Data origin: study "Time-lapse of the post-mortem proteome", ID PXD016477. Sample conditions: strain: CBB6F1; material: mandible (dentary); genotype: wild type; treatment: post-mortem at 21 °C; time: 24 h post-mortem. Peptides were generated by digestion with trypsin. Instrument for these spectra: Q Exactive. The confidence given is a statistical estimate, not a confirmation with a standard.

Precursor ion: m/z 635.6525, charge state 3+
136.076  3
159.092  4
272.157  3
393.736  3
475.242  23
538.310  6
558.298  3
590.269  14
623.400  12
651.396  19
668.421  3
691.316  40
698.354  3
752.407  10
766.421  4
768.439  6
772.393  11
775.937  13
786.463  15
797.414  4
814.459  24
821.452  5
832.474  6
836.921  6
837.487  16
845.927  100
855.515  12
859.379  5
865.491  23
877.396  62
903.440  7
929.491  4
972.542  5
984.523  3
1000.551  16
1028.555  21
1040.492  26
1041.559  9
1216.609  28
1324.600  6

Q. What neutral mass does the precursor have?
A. By the relation M = (m/z − 1.00728) × 3, M is 1903.936 Da.

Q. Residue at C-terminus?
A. It is arginine (R).

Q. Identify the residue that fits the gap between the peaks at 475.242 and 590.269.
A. The distance between the peaks is 115.027, which fits the residue mass of aspartate (D), 115.027.

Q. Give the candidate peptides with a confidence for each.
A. VDPIRGNLYWTDWNR
Probability correct: 99%

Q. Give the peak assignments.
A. Y immonium at 136.076 | W immonium at 159.092 | y3 at 475.242 | internal PIRGN at 538.310 | y4 at 590.269 | internal PIRGNL at 651.396 | y5 at 691.316 | b7 at 752.407 | y13-18(2+) at 836.921 | y13(2+) at 845.927 | y6-18 at 859.379 | b8 at 865.491 | y6 at 877.396 | y14(2+) at 903.440 | b9 at 1028.555 | y10 at 1324.600

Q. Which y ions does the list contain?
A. y3, y4, y5, y6, y10, y13 and y14.

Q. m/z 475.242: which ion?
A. m/z 475.242 = y3; the last 3 residues (WNR), charge 1+.